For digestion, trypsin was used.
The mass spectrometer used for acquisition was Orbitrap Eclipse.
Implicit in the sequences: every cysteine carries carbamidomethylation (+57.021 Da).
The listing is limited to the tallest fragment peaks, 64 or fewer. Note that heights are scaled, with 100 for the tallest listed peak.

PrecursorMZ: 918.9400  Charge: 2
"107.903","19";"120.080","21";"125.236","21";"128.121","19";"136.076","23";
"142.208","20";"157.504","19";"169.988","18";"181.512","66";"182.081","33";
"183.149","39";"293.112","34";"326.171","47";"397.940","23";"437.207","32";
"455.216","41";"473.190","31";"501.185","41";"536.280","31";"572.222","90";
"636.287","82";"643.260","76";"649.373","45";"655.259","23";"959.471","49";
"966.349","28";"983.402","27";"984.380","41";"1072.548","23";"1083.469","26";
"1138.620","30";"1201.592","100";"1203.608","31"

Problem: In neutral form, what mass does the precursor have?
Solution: 1835.865 Da [(m/z − 1.00728) × 2].

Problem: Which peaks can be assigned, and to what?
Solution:
  182.081 y1 +Y
  636.287 y5
  437.207 b4
  536.280 b5 +V
  649.373 b6 +I
  959.471 b8 +YM[+15.9949]
  1072.548 b9 +I
  1201.592 b10 +E
  293.112 y2-H2O
  326.171 PID internal
  455.216 EPID internal
  136.076 imm. Y

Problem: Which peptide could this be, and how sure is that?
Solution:
1. HGLEVIYM[+15.9949]IEPIDEY (confident, 99%)